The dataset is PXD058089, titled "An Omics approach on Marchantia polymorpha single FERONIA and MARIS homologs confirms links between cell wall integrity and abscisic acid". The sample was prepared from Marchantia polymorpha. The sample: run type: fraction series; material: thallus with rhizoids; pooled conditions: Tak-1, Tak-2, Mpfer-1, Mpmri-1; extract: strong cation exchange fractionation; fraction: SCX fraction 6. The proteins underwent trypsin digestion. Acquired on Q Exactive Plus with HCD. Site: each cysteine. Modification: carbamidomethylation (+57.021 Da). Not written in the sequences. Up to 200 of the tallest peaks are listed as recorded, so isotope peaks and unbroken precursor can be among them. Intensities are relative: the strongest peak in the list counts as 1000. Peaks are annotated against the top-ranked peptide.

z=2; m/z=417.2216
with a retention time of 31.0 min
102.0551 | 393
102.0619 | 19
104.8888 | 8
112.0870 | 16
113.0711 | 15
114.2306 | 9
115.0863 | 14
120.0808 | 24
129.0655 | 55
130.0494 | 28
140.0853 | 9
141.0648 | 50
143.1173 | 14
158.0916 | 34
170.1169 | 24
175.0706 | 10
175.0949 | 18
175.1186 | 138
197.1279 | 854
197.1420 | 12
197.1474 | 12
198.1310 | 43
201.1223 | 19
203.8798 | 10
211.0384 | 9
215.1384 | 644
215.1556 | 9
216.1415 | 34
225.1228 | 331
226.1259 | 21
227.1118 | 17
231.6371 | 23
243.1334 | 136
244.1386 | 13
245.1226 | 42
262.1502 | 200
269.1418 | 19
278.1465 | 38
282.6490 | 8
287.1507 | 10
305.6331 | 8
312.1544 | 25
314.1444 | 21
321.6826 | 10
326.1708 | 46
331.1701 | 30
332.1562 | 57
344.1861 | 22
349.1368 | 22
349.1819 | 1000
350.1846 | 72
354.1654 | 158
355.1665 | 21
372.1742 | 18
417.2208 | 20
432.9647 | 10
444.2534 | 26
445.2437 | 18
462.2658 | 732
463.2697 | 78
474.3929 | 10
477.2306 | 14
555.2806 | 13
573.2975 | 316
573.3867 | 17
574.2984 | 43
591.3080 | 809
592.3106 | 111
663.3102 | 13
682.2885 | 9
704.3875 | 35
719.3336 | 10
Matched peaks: 175.1186 y1 +R, 262.1502 y2 +S, 349.1819 y3 +S, 462.2658 y4 +L, 231.6371 y4^2, 591.3080 y5 +E, 704.3875 y6 +L, 243.1334 b2 +EL, 372.1742 b3 +E, 158.0916 y1-NH3, 244.1386 y2-H2O, 245.1226 y2-NH3, 331.1701 y3-H2O, 332.1562 y3-NH3, 444.2534 y4-H2O, 445.2437 y4-NH3, 573.2975 y5-H2O, 287.1507 y5-H2O^2, 225.1228 b2-H2O, 354.1654 b3-H2O, 102.0551 a1, 215.1384 a2, 417.2208 parent^2, 175.0706 internal-SS, 201.1223 internal-LS, 112.0870 immonium R-NH3, 216.1415 a2+i, 226.1259 b2-H2O+i, 350.1846 y3+i, 355.1665 b3-H2O+i, 463.2697 y4+i, 574.2984 y5-H2O+i, 592.3106 y5+i
Putative peptide: ELELSSR
Reliability: firm, 99%
Alternative assignments: nothing close
Calculated mass: 832.4290 Da | Mass error: -0.5 ppm | Matched intensity: 78% | Cleavages seen: 6 of 6 | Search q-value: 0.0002 | Order not fixed by the main ion series: none